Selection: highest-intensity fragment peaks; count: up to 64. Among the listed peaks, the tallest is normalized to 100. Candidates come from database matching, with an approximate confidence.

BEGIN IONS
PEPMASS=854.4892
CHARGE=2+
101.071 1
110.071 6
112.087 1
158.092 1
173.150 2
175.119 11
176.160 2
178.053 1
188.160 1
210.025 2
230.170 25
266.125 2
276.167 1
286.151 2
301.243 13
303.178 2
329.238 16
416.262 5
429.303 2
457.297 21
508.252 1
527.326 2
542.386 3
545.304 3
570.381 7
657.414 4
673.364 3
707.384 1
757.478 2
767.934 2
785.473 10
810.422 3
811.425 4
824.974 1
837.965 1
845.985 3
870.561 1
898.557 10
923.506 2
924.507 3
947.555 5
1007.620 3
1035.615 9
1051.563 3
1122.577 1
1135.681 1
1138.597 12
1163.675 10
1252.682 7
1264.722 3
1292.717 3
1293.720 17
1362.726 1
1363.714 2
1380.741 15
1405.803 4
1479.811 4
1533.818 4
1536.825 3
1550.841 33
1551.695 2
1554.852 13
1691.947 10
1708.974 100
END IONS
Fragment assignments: imm(Q) 101.071, imm(H) 110.071, imm(R-17) 112.087, y1-17 158.092, y1 175.119, tag ion 230.170, y2-17 286.151, a1 301.243, y2 303.178, b1 329.238, y3 416.262, a2 429.303, b2 457.297, LHQE internal 508.252, a3 542.386, y4 545.304, b3 570.381, b4 657.414, y5 673.364, a5 757.478, b5 785.473, y6 810.422, a6 870.561, b6 898.557, y7 923.506, a7 1007.620, b7 1035.615, y8 1051.563, a8 1135.681, y9 1138.597, b8 1163.675, a9 1264.722, b9 1292.717, b10 1405.803
Top hit: (tmt)-VQISQLHQEIQR - 0.99
Elemental formula: C71[13C]4H127N22[15N]O22
Precursor mass error: +0.5 ppm
Protein: Keratin, type II cytoskeletal 78 (KRT78, Q8N1N4)
Taxon: Homo sapiens
Stretches of unproven order: none

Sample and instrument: The specimen is from Homo sapiens. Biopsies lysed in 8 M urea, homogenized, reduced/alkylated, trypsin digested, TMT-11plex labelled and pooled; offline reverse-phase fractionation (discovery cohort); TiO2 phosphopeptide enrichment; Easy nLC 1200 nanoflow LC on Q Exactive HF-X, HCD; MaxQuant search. Recorded for this sample: material: esophageal biopsy; multiplexed: Barrett's esophagus, paired adjacent normal and non-Barrett's control biopsies. The protein sample was treated with trypsin for digestion. The instrument was Q Exactive HF-X. Fragment m/z values are singly charged equivalents where a charge could be assigned, and as recorded otherwise.